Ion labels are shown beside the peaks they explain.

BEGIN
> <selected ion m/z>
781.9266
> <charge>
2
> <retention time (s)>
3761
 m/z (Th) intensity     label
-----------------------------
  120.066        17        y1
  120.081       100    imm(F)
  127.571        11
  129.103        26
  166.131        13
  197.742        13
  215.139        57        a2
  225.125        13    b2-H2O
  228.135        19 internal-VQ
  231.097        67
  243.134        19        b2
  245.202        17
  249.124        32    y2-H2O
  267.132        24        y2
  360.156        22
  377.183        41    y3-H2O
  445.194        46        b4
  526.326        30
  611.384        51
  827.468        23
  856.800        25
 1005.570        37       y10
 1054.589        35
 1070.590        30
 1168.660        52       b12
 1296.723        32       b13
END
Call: EISDIGAKIAAVQFT
Certainty: 0.90
Other candidates: -
Formula: C70H115N17O23
Precursor error: +2.2 ppm
Bonds covered: 6 of 14
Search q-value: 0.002
Species: Homo sapiens
Order not fixed by the main ion series: E1-I2, S3-D4, G6-V12

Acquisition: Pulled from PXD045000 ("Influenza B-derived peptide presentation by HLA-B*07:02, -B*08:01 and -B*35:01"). Source species: Homo sapiens. Sample conditions: strain: C1R.B*07:02; material: B-lymphoblastoid cells; genotype: transfected with HLA-B*07:02; treatment: uninfected; extract: HLA class I peptides immunopurified with W6/32 antibody; fraction: pool 4. Note that the peptides were measured with no protease digestion. Analysis was carried out on Q Exactive.